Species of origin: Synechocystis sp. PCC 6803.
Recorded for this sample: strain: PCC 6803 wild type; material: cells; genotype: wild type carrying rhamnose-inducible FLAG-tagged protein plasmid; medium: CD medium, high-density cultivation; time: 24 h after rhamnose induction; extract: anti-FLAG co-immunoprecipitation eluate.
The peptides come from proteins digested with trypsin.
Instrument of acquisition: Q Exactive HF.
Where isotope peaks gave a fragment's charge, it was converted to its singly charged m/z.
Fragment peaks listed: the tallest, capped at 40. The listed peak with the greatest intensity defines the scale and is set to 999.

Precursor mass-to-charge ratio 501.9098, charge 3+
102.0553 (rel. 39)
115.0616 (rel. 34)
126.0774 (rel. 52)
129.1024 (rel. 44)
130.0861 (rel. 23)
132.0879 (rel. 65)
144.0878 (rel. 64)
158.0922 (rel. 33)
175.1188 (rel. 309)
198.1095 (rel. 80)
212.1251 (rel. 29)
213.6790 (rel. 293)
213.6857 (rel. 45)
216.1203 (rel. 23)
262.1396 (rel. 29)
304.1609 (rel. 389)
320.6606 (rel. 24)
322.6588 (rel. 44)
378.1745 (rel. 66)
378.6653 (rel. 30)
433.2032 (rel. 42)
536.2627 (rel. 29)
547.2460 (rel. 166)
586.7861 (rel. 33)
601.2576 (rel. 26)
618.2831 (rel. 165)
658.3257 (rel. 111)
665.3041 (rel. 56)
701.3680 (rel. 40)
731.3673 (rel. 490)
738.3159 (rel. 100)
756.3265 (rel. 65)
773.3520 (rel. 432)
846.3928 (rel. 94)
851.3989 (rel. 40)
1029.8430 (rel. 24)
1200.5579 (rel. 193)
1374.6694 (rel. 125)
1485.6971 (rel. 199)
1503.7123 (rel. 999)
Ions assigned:
m/z 175.1188: y1
m/z 304.1609: y2
m/z 433.2032: y3
m/z 547.2460: y4
m/z 618.2831: y5
m/z 731.3673: y6
m/z 846.3928: y7
m/z 1374.6694: y11
m/z 658.3257: b5
m/z 773.3520: b6
m/z 536.2627: b9^2
m/z 1200.5579: b10
m/z 665.3041: b11^2
m/z 158.0922: y1-17
m/z 601.2576: y5-17
m/z 320.6606: b5-18^2
m/z 756.3265: b6-17
m/z 378.1745: b6-18^2
m/z 378.6653: b6-17^2
m/z 102.0553: a1
m/z 1503.7123: parent
Candidates, best first: {"ETRRDDLANEER": 0.99}
Modifications: none
Chemical formula: C58H98N22O25
Monoisotopic mass: 1502.7073 Da
Matched intensity: 75%
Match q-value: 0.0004
Organism: Synechocystis sp.
Stretches of unproven order: T2-D5